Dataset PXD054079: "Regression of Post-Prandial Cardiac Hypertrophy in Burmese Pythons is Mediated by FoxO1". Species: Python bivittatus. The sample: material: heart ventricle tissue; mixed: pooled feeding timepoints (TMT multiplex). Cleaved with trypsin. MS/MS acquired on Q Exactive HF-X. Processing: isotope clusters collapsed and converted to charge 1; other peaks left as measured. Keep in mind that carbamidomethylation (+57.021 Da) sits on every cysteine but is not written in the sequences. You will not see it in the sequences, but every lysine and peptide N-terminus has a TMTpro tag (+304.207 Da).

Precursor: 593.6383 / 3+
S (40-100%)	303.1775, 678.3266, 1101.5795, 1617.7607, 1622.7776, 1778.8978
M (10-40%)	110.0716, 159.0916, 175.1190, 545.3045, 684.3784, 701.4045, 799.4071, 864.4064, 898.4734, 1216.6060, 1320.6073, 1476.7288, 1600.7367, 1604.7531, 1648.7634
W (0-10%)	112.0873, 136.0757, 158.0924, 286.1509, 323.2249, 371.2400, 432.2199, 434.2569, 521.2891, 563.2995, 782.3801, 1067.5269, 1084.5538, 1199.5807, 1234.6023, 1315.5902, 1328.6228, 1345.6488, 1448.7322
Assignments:
175.1190  y_1 +R
303.1775  y_2 +Q
432.2199  y_3 +E
545.3045  y_4 +L
701.4045  y_5 +R
1101.5795  y_8 +WVD
1216.6060  y_9 +D
1345.6488  y_10 +E
434.2569  b_1 +E
563.2995  b_2 +E
678.3266  b_3 +D
864.4064  b_4 +W
1234.6023  b_7 +VDR
1476.7288  b_9 +LE
158.0924  y_1-NH3
286.1509  y_2-NH3
684.3784  y_5-NH3
799.4071  y_6-NH3
898.4734  y_7-NH3
1084.5538  y_8-NH3
1199.5807  y_9-NH3
1328.6228  y_10-NH3
1448.7322  a_9
1778.8978  parent
112.0873  imm R-NH3
159.0916  imm W
First choice: EEDWVDRLEQR (firm)
Chemical formula: C70[13C]7H120N20[15N]2O26 | Calculated monoisotopic mass: 1777.8920 Da | Intensity explained: 69% | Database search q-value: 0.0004 | Measured neutral mass: 1777.893 Da | Stretches of unproven order: V5-D6